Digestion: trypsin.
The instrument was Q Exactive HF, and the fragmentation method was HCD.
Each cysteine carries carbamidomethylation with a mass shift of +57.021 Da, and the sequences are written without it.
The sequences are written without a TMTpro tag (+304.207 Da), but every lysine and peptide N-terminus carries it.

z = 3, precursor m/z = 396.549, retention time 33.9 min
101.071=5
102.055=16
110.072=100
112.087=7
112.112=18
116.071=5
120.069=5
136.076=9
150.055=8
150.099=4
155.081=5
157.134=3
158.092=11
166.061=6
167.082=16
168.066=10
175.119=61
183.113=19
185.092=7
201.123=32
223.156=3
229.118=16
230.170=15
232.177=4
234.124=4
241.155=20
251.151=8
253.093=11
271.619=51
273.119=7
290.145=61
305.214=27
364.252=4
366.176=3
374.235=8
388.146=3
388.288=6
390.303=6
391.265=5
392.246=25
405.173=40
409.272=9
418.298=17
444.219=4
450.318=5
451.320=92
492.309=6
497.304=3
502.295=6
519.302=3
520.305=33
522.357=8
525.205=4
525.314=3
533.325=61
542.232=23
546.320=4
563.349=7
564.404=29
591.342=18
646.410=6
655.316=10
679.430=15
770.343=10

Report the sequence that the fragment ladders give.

Precursor: m/z 396.549; charge: 3+; neutral mass: 1186.625 Da.

Here is the y series, read from the C-terminus and starting from water plus a proton (19.018):
y1 175.119: +156.101 = R
y2 290.145: +115.026 = D
y3 405.173: +115.028 = D
y4 542.232: +137.059 = H
y5 655.316: +113.084 = L/I
y6 770.343: +115.027 = D
Taking the last y ion from MH+ leaves 417.29 = L/I with the terminal +304.21

From the N-terminus, the b series, with one proton (1.007) as its origin:
b1 418.298: +417.291 = L/I with the terminal +304.21
b2 533.325: +115.027 = D
b3 646.410: +113.085 = L/I

The spectrum matches LDLHDDR, whose calculated mass is 1186.627 Da. Caveat: nothing in these steps tells L from I.

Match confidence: confident, 99%
Ion assignments: imm H (110.07), y2 (290.15), y1 (175.12), b2 (533.33), y4 2+ (271.62), y3 (405.17), internal DL-CO (201.12), tag ion (305.21), y4 (542.23), b1 (418.30), internal DL (229.12), y1-NH3 (158.09), internal HD (253.09), y5 (655.32), y6 (770.34), internal LH (251.15), imm R-NH3 (112.09), y2-NH3 (273.12), b3 (646.41), a1 (390.30), y4-NH3 (525.21), internal DLH (366.18), y3-NH3 (388.15), internal LH-CO (223.16)